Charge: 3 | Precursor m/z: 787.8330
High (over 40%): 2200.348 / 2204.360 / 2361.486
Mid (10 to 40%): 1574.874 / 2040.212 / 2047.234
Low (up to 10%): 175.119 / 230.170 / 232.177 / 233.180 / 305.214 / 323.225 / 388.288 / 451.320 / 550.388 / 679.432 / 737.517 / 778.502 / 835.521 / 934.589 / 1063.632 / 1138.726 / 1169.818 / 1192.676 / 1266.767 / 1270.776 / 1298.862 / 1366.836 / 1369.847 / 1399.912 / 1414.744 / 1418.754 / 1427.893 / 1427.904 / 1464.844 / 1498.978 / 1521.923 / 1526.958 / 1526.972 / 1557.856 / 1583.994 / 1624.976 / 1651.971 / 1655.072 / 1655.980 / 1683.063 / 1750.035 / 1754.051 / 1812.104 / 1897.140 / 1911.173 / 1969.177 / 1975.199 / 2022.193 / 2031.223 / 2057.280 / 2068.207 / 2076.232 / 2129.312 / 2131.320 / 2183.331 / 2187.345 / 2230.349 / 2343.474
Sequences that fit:
1. [TMTpro]-K[TMTpro]K[TMTpro]EEVGVEVK[TMTpro] (90%)
Modified residues: a TMTpro tag on the N-terminus, a TMTpro tag on K1, a TMTpro tag on K2 and a TMTpro tag on K10 | Theoretical neutral mass: 2360.4785 Da | Explained intensity: 38% | Bond coverage: 9 of 9 | Species: Rattus norvegicus | Measured neutral mass: 2360.477 Da | Order not shown by the fragments: none
Peak labels: 305.214 is tag ion, 451.320 is y1, 550.388 is y2, 679.432 is y3, 737.517 is b1, 778.502 is y4, 835.521 is y5, 934.589 is y6, 1063.632 is y7, 1169.818 is b2, 1192.676 is y8, 1298.862 is b3, 1399.912 is a4, 1427.904 is b4, 1498.978 is a5, 1526.972 is b5, 1583.994 is b6, 1624.976 is y9, 1655.072 is a7, 1683.063 is b7, 1812.104 is b8, 1911.173 is b9, 2361.486 is p

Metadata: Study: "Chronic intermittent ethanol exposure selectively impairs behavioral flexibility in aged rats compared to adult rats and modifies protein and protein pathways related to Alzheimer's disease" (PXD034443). Sample species: Rattus norvegicus. The sample: material: hippocampus; time: aged (70 weeks old at start); tmt mix: ethanol gavage and water gavage rats; fraction: 9. The peptides result from digestion with trypsin. Spectra were acquired on Q Exactive HF.